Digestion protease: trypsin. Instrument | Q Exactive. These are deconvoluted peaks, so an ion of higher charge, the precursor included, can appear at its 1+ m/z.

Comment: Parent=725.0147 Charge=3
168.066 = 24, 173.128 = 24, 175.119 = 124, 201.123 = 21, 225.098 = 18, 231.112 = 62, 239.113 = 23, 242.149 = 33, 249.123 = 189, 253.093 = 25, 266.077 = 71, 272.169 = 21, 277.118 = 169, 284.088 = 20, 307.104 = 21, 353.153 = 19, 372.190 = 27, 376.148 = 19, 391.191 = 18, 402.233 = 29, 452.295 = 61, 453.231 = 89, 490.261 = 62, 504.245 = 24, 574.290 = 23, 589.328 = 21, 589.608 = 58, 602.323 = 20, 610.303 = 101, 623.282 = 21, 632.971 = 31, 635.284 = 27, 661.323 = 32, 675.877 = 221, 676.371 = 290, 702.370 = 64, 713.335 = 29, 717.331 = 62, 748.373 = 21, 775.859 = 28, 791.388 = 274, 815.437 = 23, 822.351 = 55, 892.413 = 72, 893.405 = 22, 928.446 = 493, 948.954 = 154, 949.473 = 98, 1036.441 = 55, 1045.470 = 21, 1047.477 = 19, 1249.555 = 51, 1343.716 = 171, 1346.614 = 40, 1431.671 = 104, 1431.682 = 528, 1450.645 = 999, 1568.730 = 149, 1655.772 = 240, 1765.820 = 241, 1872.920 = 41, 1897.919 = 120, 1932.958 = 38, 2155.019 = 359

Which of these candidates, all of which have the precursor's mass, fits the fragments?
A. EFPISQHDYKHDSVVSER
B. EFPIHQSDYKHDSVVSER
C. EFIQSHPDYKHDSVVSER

Result: C, EFIQSHPDYKHDSVVSER. Counting the matched b and y ions gives 11 for A, 10 for B and 13 for C.

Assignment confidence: 0.99
Peaks accounted for:
175.119	y1
391.191	y3
490.261	y4
589.328	y5
791.388	y7
928.446	y8
610.303	y10^2
1431.682	y12
1568.730	y13
1655.772	y14
892.413	y15^2
948.954	y16^2
632.971	y16^3
277.118	b2
775.859	y13-18^2
372.190	b3-18
1765.820	b15-17
249.123	a2
225.098	SH internal
242.149	IQ internal
253.093	HD internal
353.153	QSH internal
376.148	PDY internal
504.245	PDYK internal